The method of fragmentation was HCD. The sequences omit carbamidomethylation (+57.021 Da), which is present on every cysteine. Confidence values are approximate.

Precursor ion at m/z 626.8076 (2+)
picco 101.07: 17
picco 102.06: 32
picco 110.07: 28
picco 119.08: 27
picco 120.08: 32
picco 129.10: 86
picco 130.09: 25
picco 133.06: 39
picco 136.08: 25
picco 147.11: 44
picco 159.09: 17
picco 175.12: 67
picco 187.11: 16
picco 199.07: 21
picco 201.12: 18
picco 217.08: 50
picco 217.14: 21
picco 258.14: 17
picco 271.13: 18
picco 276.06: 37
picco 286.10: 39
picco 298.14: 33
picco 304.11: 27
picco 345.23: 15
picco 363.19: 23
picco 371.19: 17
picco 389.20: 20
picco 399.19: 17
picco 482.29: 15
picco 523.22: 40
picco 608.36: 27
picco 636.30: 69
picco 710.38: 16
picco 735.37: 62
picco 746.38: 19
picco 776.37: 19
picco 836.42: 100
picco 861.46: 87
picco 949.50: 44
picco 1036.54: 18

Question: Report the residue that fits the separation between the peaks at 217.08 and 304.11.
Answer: It works out to 87.03, which fits serine (S) (residue mass 87.03).

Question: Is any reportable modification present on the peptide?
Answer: Modified: yes (deamidation on N2).

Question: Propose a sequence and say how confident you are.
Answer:
1. TN(+0.98)SLTVLCSEK - 99%

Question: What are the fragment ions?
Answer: 102.06 = immonium E | 129.10 = y1-18 | 130.09 = y1-17 | 147.11 = y1 | 199.07 = b2-18 | 201.12 = internal SL | 217.08 = b2 | 258.14 = y2-18 | 286.10 = b3-18 | 304.11 = b3 | 363.19 = y3 | 399.19 = b4-18 | 523.22 = y4 | 636.30 = y5 | 735.37 = y6 | 836.42 = y7 | 949.50 = y8 | 1036.54 = y9

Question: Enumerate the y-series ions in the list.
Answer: y1, y3, y4, y5, y6, y7, y8 and y9.

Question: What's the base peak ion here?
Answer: mz=836.42; ion=y7; description=the last 7 residues (TVLCSEK), charge 1+

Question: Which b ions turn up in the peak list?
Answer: b2 and b3.

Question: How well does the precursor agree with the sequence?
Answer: theoretical_mz=626.8081; error=-0.8 ppm.